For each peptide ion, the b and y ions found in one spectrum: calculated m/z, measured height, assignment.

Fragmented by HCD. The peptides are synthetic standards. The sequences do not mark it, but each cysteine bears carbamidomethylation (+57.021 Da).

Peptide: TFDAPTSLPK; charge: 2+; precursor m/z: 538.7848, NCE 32
147.113:30 y1; 244.166:380 y2; 249.123:300 b2; 321.695:40 y6++; 357.250:50 y3; 364.150:360 b3; 435.187:30 b4; 444.282:50 y4; 488.261:10 y9++; 545.329:30 y5;
642.382:550 y6; 713.419:330 y7; 828.446:1000 y8; 975.515:50 y9

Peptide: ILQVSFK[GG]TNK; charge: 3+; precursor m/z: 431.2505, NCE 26
147.113:140 y1; 227.175:540 b2; 261.156:190 y2; 302.674:70 y4++; 355.234:360 b3; 362.203:590 y3; 376.208:180 y5++; 419.725:270 y6++; 454.302:90 b4; 469.259:170 y7++;
533.288:360 y8++; 541.334:70 b5; 573.319:50 b9++; 589.830:580 y9++; 604.341:580 y4; 751.410:390 y5; 838.442:1000 y6; 937.510:760 y7; 1065.569:20 y8

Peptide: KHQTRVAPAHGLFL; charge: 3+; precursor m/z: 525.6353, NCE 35
132.102:147 y1; 266.161:80 b2; 279.170:613 y2; 326.188:27 b5++; 394.220:13 b3; 411.241:67 b7++; 495.286:627 b9++; 563.815:213 b10++; 586.335:40 y5; 591.343:13 y11++;
592.326:1000 b11++; 648.868:347 b12++; 651.369:13 b5; 655.372:80 y12++; 722.402:53 b13++; 723.902:200 y13++; 754.425:27 y7; 821.474:67 b7; 989.564:80 b9